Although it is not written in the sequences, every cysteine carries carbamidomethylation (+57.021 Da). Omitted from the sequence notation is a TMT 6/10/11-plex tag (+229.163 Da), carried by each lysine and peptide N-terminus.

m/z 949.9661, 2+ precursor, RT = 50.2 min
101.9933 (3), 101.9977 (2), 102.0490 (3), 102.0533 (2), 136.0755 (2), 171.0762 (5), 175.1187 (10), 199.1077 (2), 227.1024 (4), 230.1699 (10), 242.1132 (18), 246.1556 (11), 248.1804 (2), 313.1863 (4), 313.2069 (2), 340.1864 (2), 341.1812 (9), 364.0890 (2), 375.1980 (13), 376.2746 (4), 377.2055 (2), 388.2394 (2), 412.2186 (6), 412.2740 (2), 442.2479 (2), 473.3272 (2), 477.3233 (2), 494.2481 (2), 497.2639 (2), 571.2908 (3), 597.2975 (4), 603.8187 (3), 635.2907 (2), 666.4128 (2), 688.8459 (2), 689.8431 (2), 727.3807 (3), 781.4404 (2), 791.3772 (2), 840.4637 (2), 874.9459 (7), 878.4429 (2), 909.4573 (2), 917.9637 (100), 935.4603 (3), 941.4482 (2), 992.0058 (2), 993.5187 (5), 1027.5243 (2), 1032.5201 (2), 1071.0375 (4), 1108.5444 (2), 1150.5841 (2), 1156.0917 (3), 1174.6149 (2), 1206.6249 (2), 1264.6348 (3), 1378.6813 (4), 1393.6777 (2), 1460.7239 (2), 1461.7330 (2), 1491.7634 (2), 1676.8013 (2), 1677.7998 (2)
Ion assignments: 102.0533 Imm-E | 175.1187 y1 | 230.1699 whole tag | 246.1556 y2 | 375.1980 y3 | 377.2055 b1 | 442.2479 b2-CH4SO | 571.2908 b3-CH4SO | 635.2907 b3 | 727.3807 b5-CH4SO | 791.3772 b5 | 840.4637 b6-CH4SO | 917.9637 p-CH4SO++ | 941.4482 p-NH3++ | 1032.5201 b7 | 1108.5444 y9 | 1264.6348 y11 | 1393.6777 y12 | 1460.7239 b11-CH4SO | 1461.7330 b11-CH4SO isotope
Putative IDs:
#1 M[+15.9949]EEGVIQMFVDEAR, probability 0.99
Modified residues: oxidation on M1 | Molecular formula: C78[13C]4H132N19[15N]O27S2 | Error: +3.1 ppm | Bond coverage: 8 of 13 | Observed mass: 1897.918 Da

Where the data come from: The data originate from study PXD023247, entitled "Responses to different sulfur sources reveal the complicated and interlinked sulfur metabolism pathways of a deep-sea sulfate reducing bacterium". Species: Oceanidesulfovibrio marinus. The sample: run type: fraction series; strain: CS1; material: cells. Digest: trypsin. The instrument was Q Exactive Plus, and the fragmentation method was HCD.